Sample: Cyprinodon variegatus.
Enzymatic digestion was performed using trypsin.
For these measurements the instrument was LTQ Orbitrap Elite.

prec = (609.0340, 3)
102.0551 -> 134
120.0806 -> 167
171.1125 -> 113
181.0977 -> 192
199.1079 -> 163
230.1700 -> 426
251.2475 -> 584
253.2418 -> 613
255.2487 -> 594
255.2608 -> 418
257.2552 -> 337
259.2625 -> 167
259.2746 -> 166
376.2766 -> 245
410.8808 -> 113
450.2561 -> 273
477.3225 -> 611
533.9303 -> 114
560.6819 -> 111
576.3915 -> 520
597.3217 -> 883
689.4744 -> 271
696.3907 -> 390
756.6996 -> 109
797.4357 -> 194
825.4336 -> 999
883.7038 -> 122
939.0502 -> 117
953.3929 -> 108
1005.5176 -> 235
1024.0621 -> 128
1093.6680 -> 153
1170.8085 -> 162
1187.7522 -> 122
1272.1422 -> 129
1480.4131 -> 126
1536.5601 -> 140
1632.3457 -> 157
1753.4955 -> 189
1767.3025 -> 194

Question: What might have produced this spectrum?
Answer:
* (+229.16)-GYFVEPTIIVTK(+229.16) (very high)

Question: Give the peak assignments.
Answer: b5 = 825.4336, b3 = 597.3217, y2 = 477.3225, y3 = 576.3915, intact tag = 230.1700, b4 = 696.3907, b2 = 450.2561, y4 = 689.4744, y1 = 376.2766, b7-18 = 1005.5176, a5 = 797.4357, PT-18 internal = 181.0977, immonium F = 120.0806, PT internal = 199.1079, immonium E = 102.0551, PT-28 internal = 171.1125

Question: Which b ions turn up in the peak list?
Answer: b2, b3, b4 and b5.

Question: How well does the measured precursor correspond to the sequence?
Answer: Expected m/z 609.0340; deviation -0.1 ppm.